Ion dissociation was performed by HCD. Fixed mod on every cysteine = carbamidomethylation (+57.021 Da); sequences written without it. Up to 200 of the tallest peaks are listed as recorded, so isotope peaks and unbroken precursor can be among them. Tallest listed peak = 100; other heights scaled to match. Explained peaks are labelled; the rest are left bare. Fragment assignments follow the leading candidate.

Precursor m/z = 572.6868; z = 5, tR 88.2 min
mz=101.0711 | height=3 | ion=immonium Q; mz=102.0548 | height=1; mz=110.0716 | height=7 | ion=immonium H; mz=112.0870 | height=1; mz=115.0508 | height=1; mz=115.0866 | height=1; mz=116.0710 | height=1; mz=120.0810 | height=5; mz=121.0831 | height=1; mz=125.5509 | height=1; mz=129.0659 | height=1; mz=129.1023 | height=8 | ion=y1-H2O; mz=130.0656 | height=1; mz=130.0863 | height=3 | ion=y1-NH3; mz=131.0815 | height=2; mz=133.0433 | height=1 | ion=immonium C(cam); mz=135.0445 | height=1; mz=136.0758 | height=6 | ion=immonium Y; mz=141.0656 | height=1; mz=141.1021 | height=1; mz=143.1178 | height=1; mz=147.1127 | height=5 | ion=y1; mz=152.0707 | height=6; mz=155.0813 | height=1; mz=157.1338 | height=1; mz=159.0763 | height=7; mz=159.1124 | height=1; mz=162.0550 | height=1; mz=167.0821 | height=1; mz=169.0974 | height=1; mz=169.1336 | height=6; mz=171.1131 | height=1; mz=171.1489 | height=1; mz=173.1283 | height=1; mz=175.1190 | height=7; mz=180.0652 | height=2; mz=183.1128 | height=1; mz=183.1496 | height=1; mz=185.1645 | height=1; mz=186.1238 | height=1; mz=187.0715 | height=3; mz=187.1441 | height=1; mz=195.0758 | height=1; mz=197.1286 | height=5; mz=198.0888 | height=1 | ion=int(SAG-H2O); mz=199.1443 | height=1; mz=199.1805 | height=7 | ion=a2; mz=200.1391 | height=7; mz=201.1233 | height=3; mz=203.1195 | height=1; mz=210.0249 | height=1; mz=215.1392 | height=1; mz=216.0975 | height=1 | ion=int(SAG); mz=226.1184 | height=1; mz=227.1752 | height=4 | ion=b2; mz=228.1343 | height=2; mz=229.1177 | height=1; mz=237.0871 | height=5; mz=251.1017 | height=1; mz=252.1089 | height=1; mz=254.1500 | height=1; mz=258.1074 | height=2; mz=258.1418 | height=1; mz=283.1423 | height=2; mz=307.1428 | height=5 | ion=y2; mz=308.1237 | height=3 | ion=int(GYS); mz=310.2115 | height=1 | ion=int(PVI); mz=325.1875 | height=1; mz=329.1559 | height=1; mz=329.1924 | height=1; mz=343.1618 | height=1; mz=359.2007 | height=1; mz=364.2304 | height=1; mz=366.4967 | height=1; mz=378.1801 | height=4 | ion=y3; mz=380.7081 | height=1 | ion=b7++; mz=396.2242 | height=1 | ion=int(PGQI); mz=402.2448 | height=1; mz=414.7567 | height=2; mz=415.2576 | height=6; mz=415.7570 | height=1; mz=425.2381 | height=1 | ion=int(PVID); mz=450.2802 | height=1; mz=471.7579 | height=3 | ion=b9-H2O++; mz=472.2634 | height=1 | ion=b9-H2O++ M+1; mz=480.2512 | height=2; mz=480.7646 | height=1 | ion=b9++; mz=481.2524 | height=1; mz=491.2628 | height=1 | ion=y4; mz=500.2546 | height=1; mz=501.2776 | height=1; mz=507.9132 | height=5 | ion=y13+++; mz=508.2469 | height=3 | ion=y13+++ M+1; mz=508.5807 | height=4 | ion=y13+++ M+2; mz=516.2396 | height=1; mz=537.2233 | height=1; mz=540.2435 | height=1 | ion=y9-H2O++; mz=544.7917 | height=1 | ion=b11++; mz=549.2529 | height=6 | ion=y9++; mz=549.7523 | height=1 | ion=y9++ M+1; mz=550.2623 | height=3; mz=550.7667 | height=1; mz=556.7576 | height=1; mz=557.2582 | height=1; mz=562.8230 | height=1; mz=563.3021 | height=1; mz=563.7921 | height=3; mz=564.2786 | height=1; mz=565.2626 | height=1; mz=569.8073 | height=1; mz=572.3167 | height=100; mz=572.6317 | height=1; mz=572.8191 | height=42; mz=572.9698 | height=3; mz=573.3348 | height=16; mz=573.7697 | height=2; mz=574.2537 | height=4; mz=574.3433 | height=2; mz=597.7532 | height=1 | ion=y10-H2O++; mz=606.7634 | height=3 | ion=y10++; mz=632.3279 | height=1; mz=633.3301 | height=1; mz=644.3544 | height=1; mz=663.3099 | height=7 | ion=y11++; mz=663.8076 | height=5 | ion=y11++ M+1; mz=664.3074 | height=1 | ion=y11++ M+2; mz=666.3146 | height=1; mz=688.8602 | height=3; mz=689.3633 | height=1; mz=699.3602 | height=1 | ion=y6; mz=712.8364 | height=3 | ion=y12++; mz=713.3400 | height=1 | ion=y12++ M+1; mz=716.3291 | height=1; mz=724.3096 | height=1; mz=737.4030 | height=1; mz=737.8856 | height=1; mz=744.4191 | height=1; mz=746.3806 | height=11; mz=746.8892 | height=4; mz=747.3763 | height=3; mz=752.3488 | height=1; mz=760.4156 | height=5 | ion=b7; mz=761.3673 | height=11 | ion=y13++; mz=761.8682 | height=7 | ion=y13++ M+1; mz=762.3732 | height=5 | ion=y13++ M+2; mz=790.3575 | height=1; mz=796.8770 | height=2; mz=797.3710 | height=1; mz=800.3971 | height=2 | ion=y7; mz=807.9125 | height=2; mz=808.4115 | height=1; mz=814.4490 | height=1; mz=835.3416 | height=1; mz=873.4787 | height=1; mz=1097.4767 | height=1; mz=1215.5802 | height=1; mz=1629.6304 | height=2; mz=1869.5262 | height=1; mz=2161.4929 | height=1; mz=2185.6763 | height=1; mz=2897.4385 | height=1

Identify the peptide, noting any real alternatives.
#1 ILNHPGQISAGYSPVIDCHTAHIACK [0.99]